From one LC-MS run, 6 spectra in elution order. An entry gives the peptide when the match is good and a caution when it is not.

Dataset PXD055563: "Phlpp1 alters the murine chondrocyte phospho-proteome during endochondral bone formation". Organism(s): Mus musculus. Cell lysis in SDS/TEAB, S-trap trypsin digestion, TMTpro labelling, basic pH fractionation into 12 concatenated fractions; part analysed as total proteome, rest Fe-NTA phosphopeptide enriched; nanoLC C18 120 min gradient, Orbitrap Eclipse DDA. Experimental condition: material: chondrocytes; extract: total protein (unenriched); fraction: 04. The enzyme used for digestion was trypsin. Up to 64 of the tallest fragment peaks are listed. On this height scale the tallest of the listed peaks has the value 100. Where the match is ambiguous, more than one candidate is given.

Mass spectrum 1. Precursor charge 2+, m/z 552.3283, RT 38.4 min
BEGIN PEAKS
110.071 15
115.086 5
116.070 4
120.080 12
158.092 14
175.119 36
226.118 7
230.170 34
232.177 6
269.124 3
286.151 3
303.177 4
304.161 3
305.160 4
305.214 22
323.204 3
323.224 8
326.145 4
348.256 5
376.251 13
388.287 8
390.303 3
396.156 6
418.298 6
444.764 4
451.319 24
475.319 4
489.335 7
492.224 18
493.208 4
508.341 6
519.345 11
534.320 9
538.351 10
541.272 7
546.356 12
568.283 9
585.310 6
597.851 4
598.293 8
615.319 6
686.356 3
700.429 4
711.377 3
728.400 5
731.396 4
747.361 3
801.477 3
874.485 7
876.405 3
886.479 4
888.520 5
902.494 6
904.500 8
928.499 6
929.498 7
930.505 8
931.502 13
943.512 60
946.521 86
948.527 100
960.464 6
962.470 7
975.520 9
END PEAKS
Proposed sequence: [TMTpro]-ALGPGTQR
Estimated confidence: likely
Next best: none found
Neutral mass: 1102.642 Da
Labelled peaks: {"175.119": "y1", "303.177": "y2", "615.319": "y6", "728.400": "y7", "376.251": "b1", "489.335": "b2", "546.356": "b3", "700.429": "b5", "801.477": "b6", "158.092": "y1-17", "286.151": "y2-17", "541.272": "y5-17", "598.293": "y6-17", "711.377": "y7-17", "348.256": "a1", "305.214": "intact tag"}

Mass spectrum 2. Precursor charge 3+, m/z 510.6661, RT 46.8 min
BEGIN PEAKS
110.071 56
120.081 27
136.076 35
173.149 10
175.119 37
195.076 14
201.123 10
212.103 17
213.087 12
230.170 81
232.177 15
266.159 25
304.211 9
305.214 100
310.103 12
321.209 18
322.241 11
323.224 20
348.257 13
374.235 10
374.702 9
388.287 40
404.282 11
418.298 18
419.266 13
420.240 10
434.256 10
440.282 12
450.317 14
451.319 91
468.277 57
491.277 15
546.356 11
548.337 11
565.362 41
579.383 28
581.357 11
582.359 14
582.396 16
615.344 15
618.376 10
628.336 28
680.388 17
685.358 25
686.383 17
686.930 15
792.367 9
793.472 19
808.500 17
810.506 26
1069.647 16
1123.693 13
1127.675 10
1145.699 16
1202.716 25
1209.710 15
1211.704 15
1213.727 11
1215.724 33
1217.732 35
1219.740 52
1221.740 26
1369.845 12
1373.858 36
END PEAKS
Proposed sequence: unassigned
Neutral mass: 1528.976 Da

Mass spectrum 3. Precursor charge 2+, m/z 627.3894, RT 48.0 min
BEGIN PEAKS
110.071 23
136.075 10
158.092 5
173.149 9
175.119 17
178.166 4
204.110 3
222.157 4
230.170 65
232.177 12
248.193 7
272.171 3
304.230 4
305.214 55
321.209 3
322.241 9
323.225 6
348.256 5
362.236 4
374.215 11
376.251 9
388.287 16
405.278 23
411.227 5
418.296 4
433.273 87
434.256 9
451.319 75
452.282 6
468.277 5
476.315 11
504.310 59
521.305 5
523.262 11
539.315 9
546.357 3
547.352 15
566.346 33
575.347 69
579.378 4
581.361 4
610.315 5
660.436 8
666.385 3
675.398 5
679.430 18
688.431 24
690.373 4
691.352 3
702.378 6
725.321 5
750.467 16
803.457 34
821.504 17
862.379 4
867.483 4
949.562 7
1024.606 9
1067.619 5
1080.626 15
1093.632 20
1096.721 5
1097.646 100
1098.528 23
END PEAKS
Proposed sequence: no peptide assigned
Neutral mass: 1252.764 Da

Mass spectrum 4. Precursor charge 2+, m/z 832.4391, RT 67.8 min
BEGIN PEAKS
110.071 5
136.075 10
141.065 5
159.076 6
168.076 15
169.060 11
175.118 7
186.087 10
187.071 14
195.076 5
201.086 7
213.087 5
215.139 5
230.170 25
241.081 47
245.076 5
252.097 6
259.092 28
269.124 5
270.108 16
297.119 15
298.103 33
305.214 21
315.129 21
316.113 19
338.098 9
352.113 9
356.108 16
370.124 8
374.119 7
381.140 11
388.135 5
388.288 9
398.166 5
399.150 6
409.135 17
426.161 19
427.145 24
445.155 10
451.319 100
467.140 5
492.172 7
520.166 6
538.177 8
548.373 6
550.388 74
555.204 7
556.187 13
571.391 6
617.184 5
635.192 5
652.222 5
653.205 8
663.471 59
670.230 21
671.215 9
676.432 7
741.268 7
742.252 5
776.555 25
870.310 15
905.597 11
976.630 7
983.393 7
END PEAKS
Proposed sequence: unidentified
Neutral mass: 1662.864 Da

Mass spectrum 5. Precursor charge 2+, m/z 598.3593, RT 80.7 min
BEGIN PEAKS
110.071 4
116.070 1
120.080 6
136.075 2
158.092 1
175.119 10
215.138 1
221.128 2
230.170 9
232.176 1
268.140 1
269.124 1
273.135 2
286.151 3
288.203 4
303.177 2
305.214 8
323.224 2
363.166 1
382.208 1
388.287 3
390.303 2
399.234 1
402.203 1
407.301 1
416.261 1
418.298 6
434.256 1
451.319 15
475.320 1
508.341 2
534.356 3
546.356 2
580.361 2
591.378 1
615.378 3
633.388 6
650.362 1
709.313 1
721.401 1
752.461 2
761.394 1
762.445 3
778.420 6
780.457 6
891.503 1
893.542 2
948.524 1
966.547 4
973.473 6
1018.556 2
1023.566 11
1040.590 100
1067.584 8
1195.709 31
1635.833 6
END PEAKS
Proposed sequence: [TMTpro]-LYQAIQR
Estimated confidence: long shot
Next best: [TMTpro]-LQYAIQR (long shot)
The order of two neighbouring residues is in doubt.
Neutral mass: 1194.704 Da
Labelled peaks for the first candidate: {"175.119": "y1", "303.177": "y2", "416.261": "y3", "778.420": "y6", "418.298": "b1", "780.457": "b4", "893.542": "b5", "158.092": "y1-17", "286.151": "y2-17", "399.234": "y3-17", "761.394": "y6-17", "762.445": "b4-18", "390.303": "a1", "752.461": "a4", "1195.709": "precursor", "136.075": "imm Y", "305.214": "intact tag"}

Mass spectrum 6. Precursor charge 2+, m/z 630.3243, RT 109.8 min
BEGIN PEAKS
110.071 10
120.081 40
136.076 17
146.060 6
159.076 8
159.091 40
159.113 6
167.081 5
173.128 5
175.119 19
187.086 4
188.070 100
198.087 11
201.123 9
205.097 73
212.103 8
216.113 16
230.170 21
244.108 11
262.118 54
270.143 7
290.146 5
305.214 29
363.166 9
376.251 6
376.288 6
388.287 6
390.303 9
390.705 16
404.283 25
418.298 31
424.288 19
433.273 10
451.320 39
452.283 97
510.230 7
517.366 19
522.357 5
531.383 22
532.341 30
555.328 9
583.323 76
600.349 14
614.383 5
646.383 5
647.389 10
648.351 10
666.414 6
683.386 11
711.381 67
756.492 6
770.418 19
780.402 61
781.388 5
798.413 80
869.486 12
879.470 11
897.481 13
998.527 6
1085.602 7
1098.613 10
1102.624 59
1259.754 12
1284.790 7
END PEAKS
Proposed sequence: not identified
Neutral mass: 1258.634 Da